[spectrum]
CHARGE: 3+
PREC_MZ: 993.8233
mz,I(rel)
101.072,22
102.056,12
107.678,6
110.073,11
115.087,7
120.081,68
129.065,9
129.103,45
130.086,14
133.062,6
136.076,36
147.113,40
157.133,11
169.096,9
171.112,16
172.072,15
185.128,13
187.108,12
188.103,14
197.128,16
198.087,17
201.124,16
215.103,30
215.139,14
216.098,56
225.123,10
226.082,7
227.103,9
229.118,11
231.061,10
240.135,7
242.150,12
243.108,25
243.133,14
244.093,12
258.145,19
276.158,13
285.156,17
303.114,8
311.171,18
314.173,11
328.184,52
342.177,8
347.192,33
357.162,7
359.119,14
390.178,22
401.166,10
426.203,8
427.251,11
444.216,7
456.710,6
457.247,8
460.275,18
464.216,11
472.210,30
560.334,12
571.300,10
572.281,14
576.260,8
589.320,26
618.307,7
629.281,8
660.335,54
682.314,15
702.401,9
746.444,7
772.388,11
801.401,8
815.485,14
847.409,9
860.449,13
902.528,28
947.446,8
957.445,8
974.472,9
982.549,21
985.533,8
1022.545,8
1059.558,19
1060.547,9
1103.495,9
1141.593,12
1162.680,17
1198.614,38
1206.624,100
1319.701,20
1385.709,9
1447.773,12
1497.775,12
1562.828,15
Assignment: NTLQNQFQSQIDDQIFDELLELAEK
Confidence in the match: 0.99
Modified residues: none
Error: -1.0 ppm
Backbone bonds with an ion: 14 of 24
Source protein: Uncharacterized protein YlxR (ylxR, P32728)
Protein positions: 64-88
Species: Bacillus subtilis
Measured neutral mass: 2978.448 Da
Order not shown by the fragments: N1-T2, L3-Q4, N5-Q8, S9-D13, D17-E18
What each peak is: {"1206.624": "y10", "120.081": "imm. F", "216.098": "b2", "129.103": "y1-H2O", "147.113": "y1", "347.192": "y3", "589.320": "y5", "101.072": "imm. Q", "390.178": "int. NQF", "1319.701": "y11", "1059.558": "y9", "258.145": "y2-H2O", "460.275": "y4", "311.171": "b3-H2O", "198.087": "b2-H2O", "682.314": "b6-NH3", "815.485": "y7", "359.119": "int. DDQ", "130.086": "y1-NH3", "188.103": "a2", "276.158": "y2", "1447.773": "y12", "102.056": "imm. E", "314.173": "int. ELA", "571.300": "y5-H2O", "702.401": "y6", "974.472": "b8", "457.247": "b4", "957.445": "b8-NH3"}

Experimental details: Organism of origin: Bacillus subtilis subsp. subtilis str. 168. The sample: strain: 168. Proteins were proteolysed with trypsin. What were the spectra measured on? Q Exactive.